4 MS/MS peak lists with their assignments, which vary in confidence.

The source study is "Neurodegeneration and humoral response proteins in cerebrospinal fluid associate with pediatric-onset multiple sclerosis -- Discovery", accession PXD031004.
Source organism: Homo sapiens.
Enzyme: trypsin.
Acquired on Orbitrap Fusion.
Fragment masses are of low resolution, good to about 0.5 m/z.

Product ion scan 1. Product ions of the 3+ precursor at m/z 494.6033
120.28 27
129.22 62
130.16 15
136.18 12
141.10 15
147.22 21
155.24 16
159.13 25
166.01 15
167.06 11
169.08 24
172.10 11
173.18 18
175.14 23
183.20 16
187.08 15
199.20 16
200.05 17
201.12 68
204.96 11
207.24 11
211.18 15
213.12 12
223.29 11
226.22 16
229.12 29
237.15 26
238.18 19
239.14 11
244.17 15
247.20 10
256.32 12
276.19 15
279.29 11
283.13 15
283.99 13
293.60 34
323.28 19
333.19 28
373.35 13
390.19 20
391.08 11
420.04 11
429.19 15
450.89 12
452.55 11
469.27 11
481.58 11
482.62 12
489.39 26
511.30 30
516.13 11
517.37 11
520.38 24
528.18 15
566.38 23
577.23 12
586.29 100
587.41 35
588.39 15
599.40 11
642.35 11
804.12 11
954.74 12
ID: DLAEVPASIPVNTR
Match confidence: confident, 99%
Matched intensity: 29%
From protein: Leucine-rich repeat-containing protein 4B (LRRC4B, Q9NT99)
Neutral mass: 1480.788 Da
Residues whose order the peaks leave open: D1-L2, A3-E4, P6-I9, P10-V11
Marked peaks:
175.14	y1
201.12	a2
229.12	b2
276.19	y2
293.60	y5++
390.19	y3
429.19	b4
528.18	b5
586.29	y5
587.41	y5 isotope

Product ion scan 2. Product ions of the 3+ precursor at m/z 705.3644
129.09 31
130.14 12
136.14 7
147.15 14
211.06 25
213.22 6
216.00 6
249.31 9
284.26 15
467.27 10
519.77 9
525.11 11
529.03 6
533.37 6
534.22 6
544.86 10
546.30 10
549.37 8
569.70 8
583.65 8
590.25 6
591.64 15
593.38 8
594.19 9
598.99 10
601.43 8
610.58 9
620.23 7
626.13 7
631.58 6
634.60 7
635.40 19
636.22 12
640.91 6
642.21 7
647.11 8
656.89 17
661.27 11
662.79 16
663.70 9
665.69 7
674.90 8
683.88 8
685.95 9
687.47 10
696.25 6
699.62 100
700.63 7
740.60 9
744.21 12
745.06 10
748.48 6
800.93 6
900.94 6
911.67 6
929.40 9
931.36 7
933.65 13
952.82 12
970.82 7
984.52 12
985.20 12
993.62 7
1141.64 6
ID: VLYRPDGQHDGKLYSTHK
Match confidence: confident, 99%
Matched intensity: 44%
From protein: Contactin-1 (CNTN1, Q12860)
Neutral mass: 2113.071 Da
Residues whose order the peaks leave open: V1-L2, Y3-D6, G7-Q8, H9-D10, G11-K12, Y14-T16
Marked peaks:
129.09	y1-H2O
136.14	Imm-Y
147.15	y1
213.22	b2
284.26	y2
467.27	y8++
525.11	y9++ or b9-H2O++
591.64	b10++
593.38	y10++
601.43	a5
635.40	y5
674.90	b12-H2O++
683.88	b12++
685.95	y12++
699.62	precursor-H2O+++
740.60	b13++
748.48	y6
933.65	y8
984.52	b17++

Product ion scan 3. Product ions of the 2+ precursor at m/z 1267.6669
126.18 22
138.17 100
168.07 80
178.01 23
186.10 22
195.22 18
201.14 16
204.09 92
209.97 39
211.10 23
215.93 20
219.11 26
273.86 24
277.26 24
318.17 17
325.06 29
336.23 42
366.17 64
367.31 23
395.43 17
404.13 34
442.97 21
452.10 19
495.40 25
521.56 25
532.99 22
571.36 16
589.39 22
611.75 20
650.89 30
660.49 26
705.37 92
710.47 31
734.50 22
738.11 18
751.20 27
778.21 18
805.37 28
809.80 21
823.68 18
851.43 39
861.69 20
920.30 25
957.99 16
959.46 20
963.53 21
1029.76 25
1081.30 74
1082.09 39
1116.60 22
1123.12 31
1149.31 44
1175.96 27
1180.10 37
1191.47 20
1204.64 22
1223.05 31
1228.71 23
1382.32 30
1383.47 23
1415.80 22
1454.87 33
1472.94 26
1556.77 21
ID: SFTLASSETGVGAPISGPGIPGRFTK
Match confidence: fairly confident, 90%
Matched intensity: 16%
From protein: Chitinase-3-like protein 1 (CHI3L1, P36222)
Neutral mass: 2533.319 Da
Residues whose order the peaks leave open: S1-T3, L4-V11, G12-I15, G17-I20, P21-R23, F24-K26
Marked peaks:
318.17	b3-H2O
336.23	b3
395.43	y3
589.39	b6-H2O
705.37	y6
805.37	b8-H2O
963.53	b10-H2O
1029.76	y10
1116.60	y11
1454.87	y15

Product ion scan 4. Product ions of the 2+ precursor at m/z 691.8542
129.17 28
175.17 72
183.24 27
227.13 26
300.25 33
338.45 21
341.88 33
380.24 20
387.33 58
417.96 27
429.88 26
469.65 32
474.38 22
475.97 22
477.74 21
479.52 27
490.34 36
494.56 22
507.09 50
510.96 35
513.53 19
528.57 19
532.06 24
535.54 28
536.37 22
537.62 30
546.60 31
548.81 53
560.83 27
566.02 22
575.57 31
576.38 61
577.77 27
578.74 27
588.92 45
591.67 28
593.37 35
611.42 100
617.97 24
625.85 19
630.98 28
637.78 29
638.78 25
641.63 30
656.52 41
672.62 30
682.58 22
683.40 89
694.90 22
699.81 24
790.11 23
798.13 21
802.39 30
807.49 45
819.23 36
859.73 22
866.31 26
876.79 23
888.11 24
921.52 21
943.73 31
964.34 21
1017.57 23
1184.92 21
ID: not identified
Neutral mass: 1381.694 Da